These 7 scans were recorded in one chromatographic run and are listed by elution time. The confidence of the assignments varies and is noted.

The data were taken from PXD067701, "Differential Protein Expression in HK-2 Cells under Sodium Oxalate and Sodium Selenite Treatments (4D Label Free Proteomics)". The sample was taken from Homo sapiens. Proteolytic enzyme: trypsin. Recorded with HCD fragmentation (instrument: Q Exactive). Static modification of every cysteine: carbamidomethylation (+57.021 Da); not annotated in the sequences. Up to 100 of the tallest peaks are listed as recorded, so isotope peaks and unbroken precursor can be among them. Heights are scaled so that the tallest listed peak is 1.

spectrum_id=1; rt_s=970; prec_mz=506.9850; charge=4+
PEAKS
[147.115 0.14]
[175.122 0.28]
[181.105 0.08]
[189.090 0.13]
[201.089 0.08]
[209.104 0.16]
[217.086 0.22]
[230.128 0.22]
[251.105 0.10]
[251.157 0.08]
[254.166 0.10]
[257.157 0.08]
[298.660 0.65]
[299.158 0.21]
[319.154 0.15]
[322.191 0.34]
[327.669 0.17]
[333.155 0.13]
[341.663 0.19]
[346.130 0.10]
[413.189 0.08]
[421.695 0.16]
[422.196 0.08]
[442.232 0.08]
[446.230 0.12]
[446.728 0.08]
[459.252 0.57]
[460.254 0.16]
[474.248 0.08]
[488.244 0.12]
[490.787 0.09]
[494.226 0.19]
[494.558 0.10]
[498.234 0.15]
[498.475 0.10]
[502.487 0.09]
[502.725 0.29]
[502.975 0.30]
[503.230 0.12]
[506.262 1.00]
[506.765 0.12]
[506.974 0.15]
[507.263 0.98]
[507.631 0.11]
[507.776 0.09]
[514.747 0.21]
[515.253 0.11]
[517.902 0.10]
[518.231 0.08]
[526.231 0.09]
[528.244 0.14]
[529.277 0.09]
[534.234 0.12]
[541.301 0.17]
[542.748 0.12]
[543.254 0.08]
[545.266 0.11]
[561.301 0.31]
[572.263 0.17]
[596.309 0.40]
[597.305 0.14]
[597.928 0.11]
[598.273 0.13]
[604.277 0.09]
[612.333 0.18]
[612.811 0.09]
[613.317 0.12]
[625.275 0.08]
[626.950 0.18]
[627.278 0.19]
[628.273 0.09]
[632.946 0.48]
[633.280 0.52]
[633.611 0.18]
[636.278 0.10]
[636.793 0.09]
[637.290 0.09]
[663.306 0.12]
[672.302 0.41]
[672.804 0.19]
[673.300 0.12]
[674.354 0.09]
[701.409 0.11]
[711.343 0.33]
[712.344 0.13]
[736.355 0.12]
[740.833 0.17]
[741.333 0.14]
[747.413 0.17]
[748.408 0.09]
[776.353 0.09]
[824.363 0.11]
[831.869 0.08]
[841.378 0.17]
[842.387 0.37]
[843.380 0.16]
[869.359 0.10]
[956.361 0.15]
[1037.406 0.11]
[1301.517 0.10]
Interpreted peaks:
  175.122 y1+ +R
  322.191 y2+ +F
  459.252 y3+ +H
  230.128 y3++
  596.309 y4+ +H
  298.660 y4++
  711.343 y5+ +D
  842.387 y6+ +M
  421.695 y6++
  514.747 y8++ +SV
  572.263 y9++ +D
  636.793 y10++ +E
  672.302 y11++ +A
  740.833 y12++ +H
  494.226 y12+++
  776.353 y13++ +A
  517.902 y13+++
  632.946 y16+++ +SEE
  545.266 b5+
  341.663 b6++ +H
  333.155 b9+++ +AED
  442.232 y3-NH3+
  824.363 y6-H2O+
  413.189 y6-NH3++
  628.273 y10-NH3++
  663.306 y11-H2O++
  831.869 y14-H2O++
  528.244 b5-NH3+
  534.234 b10-NH3++
  502.487 precursor-H2O++++
  502.725 precursor-NH3++++
  189.090 int. SE-CO
  201.089 int. EA
  209.104 int. AH
  217.086 int. SE
  346.130 int. SEE
  422.196 int. HHF
  460.254 y3+ 13C
  494.558 y12+++ 13C
  502.975 precursor-NH3++++ 13C
  503.230 precursor-NH3++++ 13C2
  515.253 y8++ 13C
  633.280 y16+++ 13C
  633.611 y16+++ 13C2
  637.290 y10++ 13C
  672.804 y11++ 13C
  673.300 y11++ 13C2
  712.344 y5+ 13C
  741.333 y12++ 13C
Peptide candidates:
1. KSEEAHAEDSVMDHHFR	99%

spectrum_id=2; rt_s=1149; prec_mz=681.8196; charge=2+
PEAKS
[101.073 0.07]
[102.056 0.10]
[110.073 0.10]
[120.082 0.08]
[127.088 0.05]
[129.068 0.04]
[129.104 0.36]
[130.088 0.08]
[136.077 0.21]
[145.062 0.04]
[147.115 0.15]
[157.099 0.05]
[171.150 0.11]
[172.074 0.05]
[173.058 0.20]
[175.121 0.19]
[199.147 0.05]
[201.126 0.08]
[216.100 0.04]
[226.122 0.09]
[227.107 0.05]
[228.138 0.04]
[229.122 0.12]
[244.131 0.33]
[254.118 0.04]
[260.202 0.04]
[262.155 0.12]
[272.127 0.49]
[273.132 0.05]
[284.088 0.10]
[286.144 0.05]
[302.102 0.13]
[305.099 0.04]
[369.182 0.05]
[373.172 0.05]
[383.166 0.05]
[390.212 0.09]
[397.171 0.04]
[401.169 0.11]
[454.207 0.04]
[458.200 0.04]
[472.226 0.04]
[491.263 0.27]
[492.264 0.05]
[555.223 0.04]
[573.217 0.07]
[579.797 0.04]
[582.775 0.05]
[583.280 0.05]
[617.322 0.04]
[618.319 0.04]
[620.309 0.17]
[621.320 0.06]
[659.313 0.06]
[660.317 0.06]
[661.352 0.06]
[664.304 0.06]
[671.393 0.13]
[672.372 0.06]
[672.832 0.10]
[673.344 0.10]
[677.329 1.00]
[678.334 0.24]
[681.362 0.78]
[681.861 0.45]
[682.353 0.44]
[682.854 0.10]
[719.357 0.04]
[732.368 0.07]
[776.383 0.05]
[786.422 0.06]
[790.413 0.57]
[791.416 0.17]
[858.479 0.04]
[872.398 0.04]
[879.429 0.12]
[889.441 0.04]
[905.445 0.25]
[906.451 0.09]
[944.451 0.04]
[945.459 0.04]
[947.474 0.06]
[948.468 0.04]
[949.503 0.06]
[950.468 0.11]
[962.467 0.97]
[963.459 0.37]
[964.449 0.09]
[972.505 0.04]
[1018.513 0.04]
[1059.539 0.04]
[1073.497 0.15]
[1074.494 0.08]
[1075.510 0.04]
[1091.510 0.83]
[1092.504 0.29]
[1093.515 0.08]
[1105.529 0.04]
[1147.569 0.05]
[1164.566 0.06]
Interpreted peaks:
  175.121 y1+ +R
  262.155 y2+ +S
  390.212 y3+ +Q
  491.263 y4+ +T
  620.309 y5+ +E
  677.329 y6+ +G
  790.413 y7+ +L
  905.445 y8+ +D
  962.467 y9+ +G
  1091.510 y10+ +E
  173.058 b2+ +DG
  272.127 b3+ +V
  401.169 b4+ +E
  458.200 b5+ +G
  573.217 b6+ +D
  659.313 y6-H2O+
  944.451 y9-H2O+
  1073.497 y10-H2O+
  254.118 b3-H2O+
  383.166 b4-H2O+
  145.062 a2+
  244.131 a3+
  129.104 int. GV-CO
  157.099 int. GV
  201.126 int. VE-CO
  216.100 int. QS
  229.122 int. VE
  286.144 int. GVE
  302.102 int. EGD
  101.073 imm Q
  102.056 imm E
  273.132 b3+ 13C
  492.264 y4+ 13C
  678.334 y6+ 13C
  791.416 y7+ 13C
  906.451 y8+ 13C
  945.459 y9-H2O+ 13C
  1074.494 y10-H2O+ 13C
  1092.504 y10+ 13C
  1093.515 y10+ 13C2
Peptide candidates:
1. DGVEGDLGETQSR	99%

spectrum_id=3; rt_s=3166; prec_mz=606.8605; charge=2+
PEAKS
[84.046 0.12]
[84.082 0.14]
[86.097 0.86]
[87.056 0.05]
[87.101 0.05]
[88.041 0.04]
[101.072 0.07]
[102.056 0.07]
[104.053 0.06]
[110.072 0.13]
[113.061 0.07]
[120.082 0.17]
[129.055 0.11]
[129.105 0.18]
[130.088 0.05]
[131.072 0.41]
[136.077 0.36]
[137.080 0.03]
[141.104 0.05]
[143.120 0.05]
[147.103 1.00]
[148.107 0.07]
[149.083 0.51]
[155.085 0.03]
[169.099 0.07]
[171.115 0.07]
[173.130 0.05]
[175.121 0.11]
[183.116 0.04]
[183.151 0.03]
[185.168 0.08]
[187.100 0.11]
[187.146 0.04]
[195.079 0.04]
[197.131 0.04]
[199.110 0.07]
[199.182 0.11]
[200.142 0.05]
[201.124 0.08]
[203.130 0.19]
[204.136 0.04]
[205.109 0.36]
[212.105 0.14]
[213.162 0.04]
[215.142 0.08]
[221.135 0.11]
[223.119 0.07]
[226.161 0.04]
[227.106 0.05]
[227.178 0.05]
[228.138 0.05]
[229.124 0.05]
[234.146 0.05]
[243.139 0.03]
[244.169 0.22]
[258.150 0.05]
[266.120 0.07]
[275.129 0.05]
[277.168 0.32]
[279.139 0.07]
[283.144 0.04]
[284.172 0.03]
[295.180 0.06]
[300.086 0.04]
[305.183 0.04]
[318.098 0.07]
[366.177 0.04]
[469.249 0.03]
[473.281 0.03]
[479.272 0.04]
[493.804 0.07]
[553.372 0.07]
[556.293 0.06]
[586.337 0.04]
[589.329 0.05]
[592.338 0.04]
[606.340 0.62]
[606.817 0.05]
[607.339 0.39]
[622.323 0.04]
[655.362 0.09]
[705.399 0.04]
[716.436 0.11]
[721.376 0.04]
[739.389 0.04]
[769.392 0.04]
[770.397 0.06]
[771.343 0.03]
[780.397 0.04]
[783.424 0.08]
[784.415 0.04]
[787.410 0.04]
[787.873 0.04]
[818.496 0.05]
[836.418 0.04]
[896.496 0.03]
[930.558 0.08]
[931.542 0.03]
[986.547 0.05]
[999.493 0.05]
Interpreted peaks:
  244.169 y2+ +PK
  553.372 y5+ +PVL
  716.436 y6+ +Y
  930.558 y8+ +TI
  212.105 b2+ +NP
  283.144 b3+ +A
  130.088 y1-NH3+
  195.079 b2-NH3+
  266.120 b3-NH3+
  366.177 b4-H2O+
  479.272 b5-H2O+
  739.389 b7-H2O+
  87.056 a1+
  473.281 int. IYPV
  84.082 imm K-NH3
  86.097 imm L/I
  136.077 imm Y
  87.101 imm L/I 13C
  137.080 imm Y 13C
Peptide candidates:
1. NPATIYPVLPK	65%

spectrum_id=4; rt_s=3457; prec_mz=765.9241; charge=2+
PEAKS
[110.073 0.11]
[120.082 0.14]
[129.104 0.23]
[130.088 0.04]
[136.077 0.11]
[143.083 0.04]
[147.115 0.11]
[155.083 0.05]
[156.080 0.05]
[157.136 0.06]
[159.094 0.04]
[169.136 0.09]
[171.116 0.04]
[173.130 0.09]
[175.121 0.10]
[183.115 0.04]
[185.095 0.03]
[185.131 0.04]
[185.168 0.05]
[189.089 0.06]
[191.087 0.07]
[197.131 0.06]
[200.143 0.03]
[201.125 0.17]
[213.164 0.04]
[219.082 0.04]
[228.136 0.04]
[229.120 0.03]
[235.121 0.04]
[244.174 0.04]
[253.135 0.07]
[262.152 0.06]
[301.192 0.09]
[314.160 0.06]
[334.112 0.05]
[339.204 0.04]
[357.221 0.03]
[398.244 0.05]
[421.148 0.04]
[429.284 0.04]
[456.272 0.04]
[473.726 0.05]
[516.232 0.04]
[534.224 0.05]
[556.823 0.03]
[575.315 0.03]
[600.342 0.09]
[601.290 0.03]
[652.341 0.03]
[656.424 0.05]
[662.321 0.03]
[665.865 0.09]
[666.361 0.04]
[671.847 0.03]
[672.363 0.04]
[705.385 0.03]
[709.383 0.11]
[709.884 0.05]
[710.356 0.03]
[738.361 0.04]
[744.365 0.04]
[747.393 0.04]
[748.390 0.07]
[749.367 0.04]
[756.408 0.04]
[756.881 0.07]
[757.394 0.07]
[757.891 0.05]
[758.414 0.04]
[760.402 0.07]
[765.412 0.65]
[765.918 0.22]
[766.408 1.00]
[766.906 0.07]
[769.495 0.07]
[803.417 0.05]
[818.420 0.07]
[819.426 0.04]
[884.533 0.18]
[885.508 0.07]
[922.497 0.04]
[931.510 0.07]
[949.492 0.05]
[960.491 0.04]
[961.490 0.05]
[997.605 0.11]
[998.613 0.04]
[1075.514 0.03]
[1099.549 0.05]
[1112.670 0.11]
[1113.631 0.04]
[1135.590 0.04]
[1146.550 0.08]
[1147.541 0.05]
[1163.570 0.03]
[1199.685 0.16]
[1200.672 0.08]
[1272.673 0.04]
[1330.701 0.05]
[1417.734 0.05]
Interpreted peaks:
  147.115 y1+ +K
  301.192 y3+ +GP
  429.284 y4+ +K
  656.424 y6+ +NL
  769.495 y7+ +L
  884.533 y8+ +D
  997.605 y9+ +I
  556.823 y10++ +D
  1199.685 y11+ +S
  600.342 y11++
  1330.701 y12+ +M
  665.865 y12++
  1417.734 y13+ +S
  709.383 y13++
  201.125 b2+ +IS
  534.224 b5+ +MSD
  129.104 y1-H2O+
  130.088 y1-NH3+
  183.115 b2-H2O+
  314.160 b3-H2O+
  173.130 a2+
  757.394 precursor-NH3++
  765.918 precursor++
  334.112 int. MSD
  666.361 y12++ 13C
  709.884 y13++ 13C
  757.891 precursor-NH3++ 13C
  998.613 y9+ 13C
Peptide candidates:
1. ISMSDIDLNLKGPK	99%

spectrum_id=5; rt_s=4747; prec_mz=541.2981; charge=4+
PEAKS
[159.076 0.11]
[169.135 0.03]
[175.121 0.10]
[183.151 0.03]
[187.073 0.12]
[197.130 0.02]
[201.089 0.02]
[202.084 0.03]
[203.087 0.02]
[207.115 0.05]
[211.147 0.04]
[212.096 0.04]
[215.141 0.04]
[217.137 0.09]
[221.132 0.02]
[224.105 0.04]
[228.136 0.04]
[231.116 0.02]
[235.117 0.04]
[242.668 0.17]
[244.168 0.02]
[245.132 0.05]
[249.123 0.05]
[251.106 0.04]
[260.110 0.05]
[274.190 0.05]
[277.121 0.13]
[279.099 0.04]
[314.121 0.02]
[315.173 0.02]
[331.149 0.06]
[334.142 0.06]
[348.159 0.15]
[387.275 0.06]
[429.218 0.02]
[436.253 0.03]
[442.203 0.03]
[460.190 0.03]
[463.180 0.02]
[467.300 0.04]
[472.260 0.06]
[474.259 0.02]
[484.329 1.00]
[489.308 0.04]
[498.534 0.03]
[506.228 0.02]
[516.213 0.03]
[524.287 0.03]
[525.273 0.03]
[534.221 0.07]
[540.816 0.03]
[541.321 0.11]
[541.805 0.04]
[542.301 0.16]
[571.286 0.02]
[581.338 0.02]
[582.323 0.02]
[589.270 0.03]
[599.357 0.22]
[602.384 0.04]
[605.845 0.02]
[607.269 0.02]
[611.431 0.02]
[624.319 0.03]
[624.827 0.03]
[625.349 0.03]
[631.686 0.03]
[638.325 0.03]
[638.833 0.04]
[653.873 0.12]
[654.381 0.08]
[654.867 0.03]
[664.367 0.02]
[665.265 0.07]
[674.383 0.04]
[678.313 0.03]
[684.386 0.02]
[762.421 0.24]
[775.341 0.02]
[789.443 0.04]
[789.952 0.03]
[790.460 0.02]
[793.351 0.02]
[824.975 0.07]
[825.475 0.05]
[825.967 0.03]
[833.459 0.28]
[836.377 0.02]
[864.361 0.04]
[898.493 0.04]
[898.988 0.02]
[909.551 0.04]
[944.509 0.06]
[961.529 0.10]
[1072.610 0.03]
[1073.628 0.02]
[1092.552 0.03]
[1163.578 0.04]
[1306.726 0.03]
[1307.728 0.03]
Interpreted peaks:
  489.308 y5+
  602.384 y6+ +L
  909.551 y9+ +GHI
  1072.610 y10+ +Y
  1306.726 y12+ +PH
  653.873 y12++
  436.253 y12+++
  789.443 y15++ +TGL
  824.975 y16++ +A
  898.493 y17++ +F
  631.686 y18+++ +P
  789.952 y15++ 13C
  790.460 y15++ 13C2
  825.475 y16++ 13C
  898.988 y17++ 13C
  1307.728 y12+ 13C
Peptide candidates:
1. DGPPFATGLPHYGHILAGTIK	90%

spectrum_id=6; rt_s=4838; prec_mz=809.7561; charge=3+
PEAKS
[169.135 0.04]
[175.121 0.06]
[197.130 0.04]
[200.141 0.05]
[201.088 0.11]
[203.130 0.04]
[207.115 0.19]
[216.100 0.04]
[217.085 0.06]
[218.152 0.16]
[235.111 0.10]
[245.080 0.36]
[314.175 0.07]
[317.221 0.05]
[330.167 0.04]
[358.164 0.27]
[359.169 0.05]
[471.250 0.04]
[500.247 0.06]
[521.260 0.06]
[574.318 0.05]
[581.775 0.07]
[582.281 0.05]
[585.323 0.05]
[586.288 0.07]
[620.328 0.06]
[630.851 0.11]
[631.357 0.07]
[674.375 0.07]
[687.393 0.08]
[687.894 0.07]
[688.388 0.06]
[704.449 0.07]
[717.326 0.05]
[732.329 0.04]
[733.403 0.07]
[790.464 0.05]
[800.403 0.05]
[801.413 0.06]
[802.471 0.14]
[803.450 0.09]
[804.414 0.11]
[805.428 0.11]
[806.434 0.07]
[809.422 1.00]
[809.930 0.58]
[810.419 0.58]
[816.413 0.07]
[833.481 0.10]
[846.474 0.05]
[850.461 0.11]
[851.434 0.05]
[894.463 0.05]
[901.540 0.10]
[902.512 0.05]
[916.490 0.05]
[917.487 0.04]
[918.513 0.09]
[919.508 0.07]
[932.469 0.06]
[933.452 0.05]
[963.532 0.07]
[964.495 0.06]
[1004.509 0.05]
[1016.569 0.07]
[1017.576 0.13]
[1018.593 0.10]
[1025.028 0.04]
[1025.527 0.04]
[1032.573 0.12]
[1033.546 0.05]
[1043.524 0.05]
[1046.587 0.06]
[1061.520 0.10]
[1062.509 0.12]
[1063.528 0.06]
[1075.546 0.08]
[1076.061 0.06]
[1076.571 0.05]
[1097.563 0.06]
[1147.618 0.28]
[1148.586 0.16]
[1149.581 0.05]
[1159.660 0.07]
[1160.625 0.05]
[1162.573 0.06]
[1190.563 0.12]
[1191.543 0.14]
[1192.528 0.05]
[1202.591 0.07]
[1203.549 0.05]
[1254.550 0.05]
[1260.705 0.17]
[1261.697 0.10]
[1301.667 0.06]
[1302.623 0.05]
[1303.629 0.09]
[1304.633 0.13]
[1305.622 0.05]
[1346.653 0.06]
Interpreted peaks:
  704.449 y6+
  833.481 y7+ +E
  235.111 b2+ +AY
  1254.550 b11+
  732.329 b13-H2O++
  207.115 a2+
Peptide candidates:
1. AYTNFDAERDALNIETAIK(carb)TK	30%
2. AYTNFDAERDALNIETAIKTK(carb)	5%

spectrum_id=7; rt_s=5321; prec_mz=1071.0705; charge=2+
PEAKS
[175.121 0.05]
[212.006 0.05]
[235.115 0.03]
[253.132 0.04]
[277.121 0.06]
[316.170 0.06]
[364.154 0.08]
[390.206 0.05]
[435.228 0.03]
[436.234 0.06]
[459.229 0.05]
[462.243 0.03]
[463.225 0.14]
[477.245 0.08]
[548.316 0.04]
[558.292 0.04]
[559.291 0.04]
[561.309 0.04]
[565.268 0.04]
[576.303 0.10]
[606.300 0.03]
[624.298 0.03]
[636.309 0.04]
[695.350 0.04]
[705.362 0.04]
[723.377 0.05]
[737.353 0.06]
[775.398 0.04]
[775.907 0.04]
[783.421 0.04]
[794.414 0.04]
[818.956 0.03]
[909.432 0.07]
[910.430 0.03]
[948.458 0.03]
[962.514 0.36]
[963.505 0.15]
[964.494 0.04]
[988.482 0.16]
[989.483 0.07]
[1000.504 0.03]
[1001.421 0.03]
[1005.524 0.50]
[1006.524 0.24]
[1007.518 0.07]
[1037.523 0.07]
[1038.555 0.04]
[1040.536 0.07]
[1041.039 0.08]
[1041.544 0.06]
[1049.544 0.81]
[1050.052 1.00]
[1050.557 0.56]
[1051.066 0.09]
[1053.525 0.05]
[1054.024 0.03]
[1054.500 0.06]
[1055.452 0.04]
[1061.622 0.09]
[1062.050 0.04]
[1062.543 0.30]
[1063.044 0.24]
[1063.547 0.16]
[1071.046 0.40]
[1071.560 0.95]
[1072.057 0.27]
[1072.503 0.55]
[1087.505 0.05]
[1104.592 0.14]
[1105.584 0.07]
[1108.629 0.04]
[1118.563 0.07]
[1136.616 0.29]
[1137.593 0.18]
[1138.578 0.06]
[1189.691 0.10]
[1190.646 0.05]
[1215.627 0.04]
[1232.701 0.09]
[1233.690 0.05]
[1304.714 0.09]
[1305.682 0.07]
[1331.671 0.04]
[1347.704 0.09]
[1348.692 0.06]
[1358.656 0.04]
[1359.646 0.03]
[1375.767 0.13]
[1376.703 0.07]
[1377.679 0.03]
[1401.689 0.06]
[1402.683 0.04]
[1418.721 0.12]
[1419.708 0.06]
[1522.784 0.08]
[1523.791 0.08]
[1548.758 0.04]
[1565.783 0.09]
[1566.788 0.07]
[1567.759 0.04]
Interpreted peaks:
  175.121 y1+ +R
  436.234 y3+ +NF
  565.268 y4+ +E
  636.309 y5+ +A
  737.353 y6+ +T
  1005.524 y8+ +PK(carb)
  1104.592 y9+ +V
  1232.701 y10+ +K
  1347.704 y11+ +D
  1418.721 y12+ +A
  1565.783 y13+ +F
  783.421 y13++
  463.225 b4+
  576.303 b5+ +L
  723.377 b6+ +F
  794.414 b7+ +A
  909.432 b8+ +D
  1037.523 b9+ +K
  1136.616 b10+ +V
  988.482 y8-NH3+
  1401.689 y12-NH3+
  1548.758 y13-NH3+
  316.170 b3-H2O+
  558.292 b5-H2O+
  705.362 b6-H2O+
  1215.627 b11-H2O+
  435.228 a4+
  548.316 a5+
  1062.050 precursor-H2O++
  1062.543 precursor-NH3++
  364.154 int. SFE
  390.206 int. FEL
  910.430 b8+ 13C
  989.483 y8-NH3+ 13C
  1006.524 y8+ 13C
  1063.044 precursor-NH3++ 13C
  1063.547 precursor-NH3++ 13C2
  1402.683 y12-NH3+ 13C
  1566.788 y13+ 13C
Peptide candidates:
1. VSFELFADKVPK(carb)TAENFR	85%